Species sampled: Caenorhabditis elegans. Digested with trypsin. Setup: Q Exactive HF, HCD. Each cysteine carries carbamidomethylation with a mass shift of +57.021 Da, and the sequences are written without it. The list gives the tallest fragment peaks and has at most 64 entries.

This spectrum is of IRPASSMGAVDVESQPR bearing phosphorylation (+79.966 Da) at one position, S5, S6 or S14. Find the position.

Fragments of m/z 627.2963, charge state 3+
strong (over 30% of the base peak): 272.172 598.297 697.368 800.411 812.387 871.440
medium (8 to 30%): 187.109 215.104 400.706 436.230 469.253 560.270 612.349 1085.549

There is a fit between b_8+ at 800.411, b_9+ at 871.440 and b_11+ at 1085.549 and S14, and none between b_8+ at 800.411, b_9+ at 871.440 and b_11+ at 1085.549 and S6. b_8+ at 800.411, b_9+ at 871.440 and b_11+ at 1085.549 will fit S14 but will not fit S5. site: S14 | peptide: IRPASSMGAVDVES[Phospho]QPR.

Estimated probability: 0.99
Peaks accounted for: 272.172 is y_2+, 612.349 is b_6+, 800.411 is b_8+, 400.706 is b_8++, 871.440 is b_9+, 436.230 is b_9++, 1085.549 is b_11+, 469.253 is y_4-H3PO4+, 598.297 is y_5-H3PO4+, 697.368 is y_6-H3PO4+, 812.387 is y_7-H3PO4+, 187.109 is internal VD-CO, 215.104 is internal VD